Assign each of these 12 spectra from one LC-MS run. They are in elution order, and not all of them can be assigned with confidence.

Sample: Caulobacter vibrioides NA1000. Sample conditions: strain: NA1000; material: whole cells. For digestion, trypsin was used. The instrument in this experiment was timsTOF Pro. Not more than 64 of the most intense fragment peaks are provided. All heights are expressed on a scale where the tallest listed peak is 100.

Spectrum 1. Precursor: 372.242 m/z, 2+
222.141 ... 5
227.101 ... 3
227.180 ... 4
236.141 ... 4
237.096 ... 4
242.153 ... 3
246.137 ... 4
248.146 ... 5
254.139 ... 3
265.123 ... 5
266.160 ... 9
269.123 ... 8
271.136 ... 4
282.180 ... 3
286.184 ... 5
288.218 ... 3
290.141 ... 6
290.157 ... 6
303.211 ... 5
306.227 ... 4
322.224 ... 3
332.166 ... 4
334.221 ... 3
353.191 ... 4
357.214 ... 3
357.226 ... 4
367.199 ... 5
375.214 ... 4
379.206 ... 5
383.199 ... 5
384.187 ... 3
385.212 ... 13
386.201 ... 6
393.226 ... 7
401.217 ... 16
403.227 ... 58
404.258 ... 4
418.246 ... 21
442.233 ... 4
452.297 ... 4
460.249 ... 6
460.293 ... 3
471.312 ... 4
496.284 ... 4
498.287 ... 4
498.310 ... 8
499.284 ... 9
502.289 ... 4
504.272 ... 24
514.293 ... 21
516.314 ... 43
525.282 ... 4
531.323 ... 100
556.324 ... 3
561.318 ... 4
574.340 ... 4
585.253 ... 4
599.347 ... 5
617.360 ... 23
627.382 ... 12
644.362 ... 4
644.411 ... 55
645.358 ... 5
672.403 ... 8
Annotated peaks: no ion series assigned
Possible sequences: no peptide assigned
Precursor neutral mass: 742.469 Da

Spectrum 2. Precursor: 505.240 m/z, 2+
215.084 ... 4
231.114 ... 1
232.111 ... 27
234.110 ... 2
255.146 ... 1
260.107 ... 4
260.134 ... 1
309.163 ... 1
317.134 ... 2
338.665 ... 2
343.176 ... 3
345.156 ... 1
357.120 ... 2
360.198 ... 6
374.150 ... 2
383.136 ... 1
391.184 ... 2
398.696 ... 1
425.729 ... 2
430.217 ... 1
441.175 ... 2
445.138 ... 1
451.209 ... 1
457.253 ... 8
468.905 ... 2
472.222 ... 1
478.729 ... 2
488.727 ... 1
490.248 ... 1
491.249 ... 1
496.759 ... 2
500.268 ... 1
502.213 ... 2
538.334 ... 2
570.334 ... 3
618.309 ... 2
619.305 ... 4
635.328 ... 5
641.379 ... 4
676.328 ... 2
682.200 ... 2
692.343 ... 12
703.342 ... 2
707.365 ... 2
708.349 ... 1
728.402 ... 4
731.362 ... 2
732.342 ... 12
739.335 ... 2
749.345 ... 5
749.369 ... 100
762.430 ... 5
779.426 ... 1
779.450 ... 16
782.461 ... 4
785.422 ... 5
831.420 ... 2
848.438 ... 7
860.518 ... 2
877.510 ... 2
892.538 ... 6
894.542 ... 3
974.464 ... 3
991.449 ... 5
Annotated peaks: no ion series assigned
Possible sequences: no peptide assigned
Precursor neutral mass: 1008.465 Da
Several fragments fit a peptide of similar m/z: C[Carbamidomethyl]VGGQFQGR (2+, m/z 504.74): b2 (260.107) | y3 (360.198) | b4 (374.150) | y5 (635.328) | y6 (692.343) | y7 (749.369) | y8 (848.438)

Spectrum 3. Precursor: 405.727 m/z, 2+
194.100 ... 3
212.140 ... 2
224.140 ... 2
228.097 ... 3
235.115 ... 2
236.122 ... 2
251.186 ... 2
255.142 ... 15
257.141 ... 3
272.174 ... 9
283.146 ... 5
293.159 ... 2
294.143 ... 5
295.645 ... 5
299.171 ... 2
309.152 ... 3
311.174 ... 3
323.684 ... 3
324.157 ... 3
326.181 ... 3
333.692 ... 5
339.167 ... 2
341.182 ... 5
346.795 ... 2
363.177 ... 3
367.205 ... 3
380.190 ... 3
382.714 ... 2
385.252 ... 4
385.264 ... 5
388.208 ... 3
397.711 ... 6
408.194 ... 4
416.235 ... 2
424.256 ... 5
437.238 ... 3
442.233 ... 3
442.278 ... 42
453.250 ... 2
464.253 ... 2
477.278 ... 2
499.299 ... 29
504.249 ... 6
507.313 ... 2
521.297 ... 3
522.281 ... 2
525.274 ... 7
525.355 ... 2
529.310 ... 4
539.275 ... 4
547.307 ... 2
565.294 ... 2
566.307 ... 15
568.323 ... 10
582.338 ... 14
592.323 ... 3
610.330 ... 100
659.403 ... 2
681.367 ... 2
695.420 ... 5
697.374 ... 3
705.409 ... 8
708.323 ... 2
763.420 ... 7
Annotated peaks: no ion series assigned
Possible sequences: no confident match
Precursor neutral mass: 809.439 Da

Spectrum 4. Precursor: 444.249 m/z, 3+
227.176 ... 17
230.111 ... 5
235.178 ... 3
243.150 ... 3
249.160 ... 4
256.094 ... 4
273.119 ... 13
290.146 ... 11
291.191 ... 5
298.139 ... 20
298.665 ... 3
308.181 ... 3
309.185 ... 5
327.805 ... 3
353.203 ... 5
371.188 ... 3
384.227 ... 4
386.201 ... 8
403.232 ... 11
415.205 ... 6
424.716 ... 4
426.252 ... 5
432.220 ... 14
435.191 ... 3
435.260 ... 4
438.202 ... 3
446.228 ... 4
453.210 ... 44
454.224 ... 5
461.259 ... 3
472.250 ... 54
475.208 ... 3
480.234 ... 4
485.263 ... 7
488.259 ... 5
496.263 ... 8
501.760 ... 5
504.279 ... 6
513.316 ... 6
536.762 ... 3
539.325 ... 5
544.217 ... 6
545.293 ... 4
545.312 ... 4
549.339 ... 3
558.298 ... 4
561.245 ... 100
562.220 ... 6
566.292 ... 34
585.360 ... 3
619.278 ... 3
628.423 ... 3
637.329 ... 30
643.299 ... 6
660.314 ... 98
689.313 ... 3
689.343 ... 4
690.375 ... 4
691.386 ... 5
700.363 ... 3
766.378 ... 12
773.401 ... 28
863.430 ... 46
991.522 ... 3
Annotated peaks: no ion series assigned
Possible sequences: no reliable match
Precursor neutral mass: 1329.725 Da

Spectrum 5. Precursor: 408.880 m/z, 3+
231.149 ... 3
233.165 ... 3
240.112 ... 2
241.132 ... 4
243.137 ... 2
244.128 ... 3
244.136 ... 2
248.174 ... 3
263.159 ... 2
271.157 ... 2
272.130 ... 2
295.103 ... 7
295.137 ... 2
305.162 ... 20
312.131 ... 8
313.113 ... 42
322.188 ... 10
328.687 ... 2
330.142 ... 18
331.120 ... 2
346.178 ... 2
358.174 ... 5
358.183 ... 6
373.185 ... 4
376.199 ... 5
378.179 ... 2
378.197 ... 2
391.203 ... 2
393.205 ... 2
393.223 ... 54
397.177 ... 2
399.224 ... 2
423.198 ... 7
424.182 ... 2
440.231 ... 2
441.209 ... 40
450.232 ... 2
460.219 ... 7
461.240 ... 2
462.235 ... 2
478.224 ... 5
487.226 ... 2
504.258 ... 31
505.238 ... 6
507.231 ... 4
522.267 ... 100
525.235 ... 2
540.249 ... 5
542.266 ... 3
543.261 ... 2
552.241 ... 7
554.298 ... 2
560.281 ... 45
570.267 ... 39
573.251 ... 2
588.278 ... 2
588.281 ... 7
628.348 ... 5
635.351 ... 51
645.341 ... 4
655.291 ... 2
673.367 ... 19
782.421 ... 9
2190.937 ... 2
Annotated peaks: no ion series assigned
Possible sequences: no confident match
Precursor neutral mass: 1223.618 Da

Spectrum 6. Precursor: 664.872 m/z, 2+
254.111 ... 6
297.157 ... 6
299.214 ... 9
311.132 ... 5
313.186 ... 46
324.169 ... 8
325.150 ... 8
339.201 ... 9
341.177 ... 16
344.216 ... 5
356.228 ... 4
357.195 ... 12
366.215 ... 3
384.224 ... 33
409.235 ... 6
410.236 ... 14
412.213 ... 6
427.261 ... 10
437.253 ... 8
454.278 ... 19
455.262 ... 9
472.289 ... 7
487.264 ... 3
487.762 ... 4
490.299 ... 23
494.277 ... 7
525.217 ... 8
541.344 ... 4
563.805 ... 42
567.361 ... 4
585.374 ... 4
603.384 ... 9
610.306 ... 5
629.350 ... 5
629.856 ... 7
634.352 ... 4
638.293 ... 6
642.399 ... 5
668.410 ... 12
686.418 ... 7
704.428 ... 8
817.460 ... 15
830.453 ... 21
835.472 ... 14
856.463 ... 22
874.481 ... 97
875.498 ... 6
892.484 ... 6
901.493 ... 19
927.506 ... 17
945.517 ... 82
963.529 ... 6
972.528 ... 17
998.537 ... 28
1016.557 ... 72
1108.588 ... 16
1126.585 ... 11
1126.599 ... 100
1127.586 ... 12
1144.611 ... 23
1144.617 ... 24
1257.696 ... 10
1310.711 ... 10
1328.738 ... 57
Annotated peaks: y10 (945.517) | y11 (1016.557) | y13 (1144.611) | y14 (1257.696) | y14^2 (629.350) | b4 (313.186) | b5 (384.224) | y10-H2O (927.506) | y11-H2O (998.537) | y13-H2O (1126.599) | y13-NH3 (1127.586) | y13-H2O^2 (563.805) | b5-H2O (366.215) | a5 (356.228) | prec (1328.738) | y14^2+i (629.856)
Possible sequences:
1) ALAGAGSQGALASVR (less likely, 25%)
2) something else (more likely than not, 75%)
Precursor neutral mass: 1327.729 Da

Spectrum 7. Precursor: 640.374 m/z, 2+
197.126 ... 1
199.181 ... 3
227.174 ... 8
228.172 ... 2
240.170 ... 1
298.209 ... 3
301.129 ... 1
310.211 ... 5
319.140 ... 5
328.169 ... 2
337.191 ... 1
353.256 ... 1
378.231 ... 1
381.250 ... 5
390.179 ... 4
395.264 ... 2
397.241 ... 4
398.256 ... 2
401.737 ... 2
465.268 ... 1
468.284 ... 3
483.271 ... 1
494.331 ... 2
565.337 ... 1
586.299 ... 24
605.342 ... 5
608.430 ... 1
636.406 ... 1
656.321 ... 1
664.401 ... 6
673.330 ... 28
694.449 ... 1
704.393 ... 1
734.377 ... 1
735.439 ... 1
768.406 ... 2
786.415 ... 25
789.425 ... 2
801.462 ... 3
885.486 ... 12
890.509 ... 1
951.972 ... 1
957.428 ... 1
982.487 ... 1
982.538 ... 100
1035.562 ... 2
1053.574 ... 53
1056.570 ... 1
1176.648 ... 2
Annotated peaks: no ion series assigned
Possible sequences: no peptide assigned
Precursor neutral mass: 1278.733 Da

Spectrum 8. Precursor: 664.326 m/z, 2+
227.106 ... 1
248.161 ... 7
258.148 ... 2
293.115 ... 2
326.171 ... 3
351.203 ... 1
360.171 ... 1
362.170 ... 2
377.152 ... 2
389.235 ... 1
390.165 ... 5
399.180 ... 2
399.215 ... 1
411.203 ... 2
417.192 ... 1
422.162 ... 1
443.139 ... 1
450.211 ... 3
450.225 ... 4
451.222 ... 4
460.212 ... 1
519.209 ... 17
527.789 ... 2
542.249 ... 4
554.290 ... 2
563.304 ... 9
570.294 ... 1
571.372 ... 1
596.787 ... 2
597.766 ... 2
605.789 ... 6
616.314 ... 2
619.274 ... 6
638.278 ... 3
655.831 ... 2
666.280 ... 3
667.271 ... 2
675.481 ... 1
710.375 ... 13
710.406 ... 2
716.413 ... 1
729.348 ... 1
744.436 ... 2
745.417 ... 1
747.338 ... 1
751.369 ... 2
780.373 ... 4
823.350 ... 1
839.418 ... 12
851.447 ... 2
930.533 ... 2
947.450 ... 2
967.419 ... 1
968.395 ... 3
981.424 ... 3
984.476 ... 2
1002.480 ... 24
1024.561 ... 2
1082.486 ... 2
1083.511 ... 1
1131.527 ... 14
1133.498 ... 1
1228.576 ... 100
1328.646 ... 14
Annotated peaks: no ion series assigned
Possible sequences: none found
Precursor neutral mass: 1326.637 Da

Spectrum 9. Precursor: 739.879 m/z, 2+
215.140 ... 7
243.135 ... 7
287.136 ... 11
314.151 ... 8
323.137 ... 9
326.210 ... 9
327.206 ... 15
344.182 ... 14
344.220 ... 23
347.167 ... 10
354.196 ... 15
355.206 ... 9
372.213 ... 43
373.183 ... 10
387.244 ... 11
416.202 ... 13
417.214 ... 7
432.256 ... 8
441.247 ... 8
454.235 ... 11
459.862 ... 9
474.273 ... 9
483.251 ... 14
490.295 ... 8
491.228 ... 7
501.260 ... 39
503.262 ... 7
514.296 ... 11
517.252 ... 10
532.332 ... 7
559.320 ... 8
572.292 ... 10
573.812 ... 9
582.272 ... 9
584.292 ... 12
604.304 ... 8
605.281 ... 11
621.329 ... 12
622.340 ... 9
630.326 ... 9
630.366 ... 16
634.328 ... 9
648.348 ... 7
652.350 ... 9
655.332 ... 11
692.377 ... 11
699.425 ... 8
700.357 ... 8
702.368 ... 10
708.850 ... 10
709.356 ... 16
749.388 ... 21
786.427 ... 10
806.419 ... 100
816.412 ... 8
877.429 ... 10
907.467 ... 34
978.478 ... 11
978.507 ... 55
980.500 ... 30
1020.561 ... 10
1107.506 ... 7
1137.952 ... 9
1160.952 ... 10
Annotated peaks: no ion series assigned
Possible sequences: none found
Precursor neutral mass: 1477.743 Da

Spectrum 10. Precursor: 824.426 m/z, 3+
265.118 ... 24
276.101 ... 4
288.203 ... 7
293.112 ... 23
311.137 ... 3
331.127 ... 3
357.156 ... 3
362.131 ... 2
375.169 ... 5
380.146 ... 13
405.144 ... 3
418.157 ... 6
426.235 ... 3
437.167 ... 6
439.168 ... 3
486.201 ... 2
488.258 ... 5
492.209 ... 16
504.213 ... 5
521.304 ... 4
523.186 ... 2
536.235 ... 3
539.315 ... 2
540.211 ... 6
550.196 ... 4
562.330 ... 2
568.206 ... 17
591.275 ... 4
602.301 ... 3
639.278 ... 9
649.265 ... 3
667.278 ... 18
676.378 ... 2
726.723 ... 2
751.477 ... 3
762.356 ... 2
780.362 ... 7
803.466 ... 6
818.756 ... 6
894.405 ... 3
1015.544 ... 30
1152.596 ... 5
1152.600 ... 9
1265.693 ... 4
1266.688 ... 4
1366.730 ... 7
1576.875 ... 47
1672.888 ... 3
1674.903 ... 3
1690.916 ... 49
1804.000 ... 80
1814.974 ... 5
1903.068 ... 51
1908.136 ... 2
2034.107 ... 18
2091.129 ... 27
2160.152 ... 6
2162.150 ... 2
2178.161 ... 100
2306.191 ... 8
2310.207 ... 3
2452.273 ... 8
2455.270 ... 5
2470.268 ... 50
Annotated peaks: no ion series assigned
Possible sequences: no reliable match
Precursor neutral mass: 2470.256 Da
Several fragments fit a peptide of similar m/z: YESGMVINPLTIHPDTTLAEIR (3+, m/z 824.09): y2 (288.203) | b2 (293.112) | b3 (380.146) | b4 (437.167) | b5 (568.206) | b6 (667.278) | b7 (780.362) | y7 (803.466) | b8 (894.405) | y9 (1015.544) | y10 (1152.600) | y11 (1265.693) | y12 (1366.730) | y14 (1576.875) | y15 (1690.916) | y16 (1804.000) | y17 (1903.068) | y18 (2034.107) | y19 (2091.129) | y20 (2178.161)

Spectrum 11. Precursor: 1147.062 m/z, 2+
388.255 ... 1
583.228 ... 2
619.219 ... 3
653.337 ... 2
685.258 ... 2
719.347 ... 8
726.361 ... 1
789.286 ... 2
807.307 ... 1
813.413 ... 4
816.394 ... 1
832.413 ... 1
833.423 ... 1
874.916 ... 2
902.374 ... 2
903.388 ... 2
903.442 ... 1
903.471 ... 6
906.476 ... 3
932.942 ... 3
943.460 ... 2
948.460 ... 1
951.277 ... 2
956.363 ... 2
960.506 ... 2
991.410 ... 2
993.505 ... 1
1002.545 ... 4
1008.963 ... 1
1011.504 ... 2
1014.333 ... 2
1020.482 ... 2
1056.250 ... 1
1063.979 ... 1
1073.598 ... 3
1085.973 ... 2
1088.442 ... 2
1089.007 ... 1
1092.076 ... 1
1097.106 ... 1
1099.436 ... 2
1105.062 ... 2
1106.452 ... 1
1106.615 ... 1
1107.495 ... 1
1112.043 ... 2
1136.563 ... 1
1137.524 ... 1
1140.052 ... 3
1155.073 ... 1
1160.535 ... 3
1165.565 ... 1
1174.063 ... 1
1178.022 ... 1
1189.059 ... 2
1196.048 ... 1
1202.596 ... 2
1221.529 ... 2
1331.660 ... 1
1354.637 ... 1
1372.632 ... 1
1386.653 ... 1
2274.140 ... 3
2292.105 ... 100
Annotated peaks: no ion series assigned
Possible sequences: no peptide assigned
Precursor neutral mass: 2292.109 Da
Several fragments fit a peptide of similar m/z: SGETEDSTIADLAVALNC[Carbamidomethyl]GQIK (2+, m/z 1146.55): y3 (388.255) | b6 (619.219) | y6 (719.347) | y8 (903.471) | y9 (1002.545) | b11 (1106.452)

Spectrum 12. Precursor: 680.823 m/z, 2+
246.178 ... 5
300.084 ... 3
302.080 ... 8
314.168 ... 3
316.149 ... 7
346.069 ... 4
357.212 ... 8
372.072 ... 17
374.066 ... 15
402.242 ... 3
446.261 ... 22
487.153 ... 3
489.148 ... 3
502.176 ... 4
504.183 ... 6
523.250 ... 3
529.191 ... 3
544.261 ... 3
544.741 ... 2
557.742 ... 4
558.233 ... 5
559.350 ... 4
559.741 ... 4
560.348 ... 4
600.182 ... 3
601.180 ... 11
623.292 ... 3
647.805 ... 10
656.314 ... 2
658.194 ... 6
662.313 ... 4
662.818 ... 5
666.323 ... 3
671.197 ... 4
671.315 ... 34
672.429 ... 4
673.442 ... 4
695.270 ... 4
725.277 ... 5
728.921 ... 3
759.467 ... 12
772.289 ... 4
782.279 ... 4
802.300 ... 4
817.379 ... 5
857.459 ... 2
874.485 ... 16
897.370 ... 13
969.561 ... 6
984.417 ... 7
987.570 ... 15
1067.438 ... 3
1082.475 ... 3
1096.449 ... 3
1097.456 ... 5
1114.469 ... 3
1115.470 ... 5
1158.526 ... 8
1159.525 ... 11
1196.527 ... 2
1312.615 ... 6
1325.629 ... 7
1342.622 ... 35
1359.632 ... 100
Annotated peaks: no ion series assigned
Possible sequences: no confident match
Precursor neutral mass: 1359.631 Da